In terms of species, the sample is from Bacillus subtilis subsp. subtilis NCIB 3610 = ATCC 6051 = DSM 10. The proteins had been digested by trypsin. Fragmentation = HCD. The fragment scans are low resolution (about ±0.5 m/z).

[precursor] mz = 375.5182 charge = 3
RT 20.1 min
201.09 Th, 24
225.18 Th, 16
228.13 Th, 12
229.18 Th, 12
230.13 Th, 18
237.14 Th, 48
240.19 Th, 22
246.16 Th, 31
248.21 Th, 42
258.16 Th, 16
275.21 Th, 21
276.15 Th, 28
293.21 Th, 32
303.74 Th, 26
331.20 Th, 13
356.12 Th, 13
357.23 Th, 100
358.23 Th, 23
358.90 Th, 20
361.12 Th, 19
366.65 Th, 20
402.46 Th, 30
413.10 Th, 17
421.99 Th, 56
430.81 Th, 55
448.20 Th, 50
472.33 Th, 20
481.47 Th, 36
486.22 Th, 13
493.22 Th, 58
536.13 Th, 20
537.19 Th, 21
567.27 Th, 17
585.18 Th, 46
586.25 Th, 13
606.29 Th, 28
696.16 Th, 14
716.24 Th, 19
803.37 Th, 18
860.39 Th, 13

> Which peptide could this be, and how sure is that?
YTGSMHSLTK, probability 99%

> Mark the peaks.
| m/z | ion |
|---|---|
| 248.21 | y2+ |
| 361.12 | y3+ |
| 448.20 | y4+ |
| 585.18 | y5+ |
| 293.21 | y5++ |
| 716.24 | y6+ |
| 358.90 | y6++ |
| 803.37 | y7+ |
| 402.46 | y7++ |
| 860.39 | y8+ |
| 430.81 | y8++ |
| 481.47 | y9++ |
| 230.13 | y2-H2O+ |
| 472.33 | y9-H2O++ |
| 237.14 | a2+ |
| 586.25 | y5+ M+1 |